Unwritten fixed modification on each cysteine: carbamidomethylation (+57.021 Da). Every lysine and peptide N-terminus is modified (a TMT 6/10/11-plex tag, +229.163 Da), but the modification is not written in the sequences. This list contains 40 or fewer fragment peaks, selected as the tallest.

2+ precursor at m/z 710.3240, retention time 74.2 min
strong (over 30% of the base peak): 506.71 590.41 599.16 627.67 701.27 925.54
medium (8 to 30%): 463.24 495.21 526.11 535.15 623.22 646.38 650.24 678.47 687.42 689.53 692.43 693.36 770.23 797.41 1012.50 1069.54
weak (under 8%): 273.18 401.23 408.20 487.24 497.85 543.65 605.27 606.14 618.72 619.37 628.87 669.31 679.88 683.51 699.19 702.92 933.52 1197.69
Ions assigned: 701.27 = p-H2O^2, 925.54 = b5, 797.41 = b4, 1012.50 = b6, 650.24 = b3, 623.22 = y6, 495.21 = y5, 770.23 = y7, 1069.54 = b7, 606.14 = y6-NH3, 487.24 = b2, 408.20 = y4, 1197.69 = b8, 605.27 = y6-H2O, 933.52 = y8
Possible identities:
#1 EQYM[+15.9949]QSGQGF	0.99
Modifications: oxidation on M4
Chemical formula: C58[13C]4H91N14[15N]O21S
Precursor mass error: -0.3 ppm
Bond coverage: 7 of 9
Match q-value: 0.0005
Order taken from the database: E1-Q2, G9-F10

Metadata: Source organism: Paratrimastix pyriformis. Sample conditions: material: cells; tmt channels: differential centrifugation subcellular fractions (LOPIT). The digesting enzyme was trypsin. For these measurements the instrument was Orbitrap Fusion and fragmentation was done by CID. Fragment masses are of low resolution, good to about 0.5 m/z.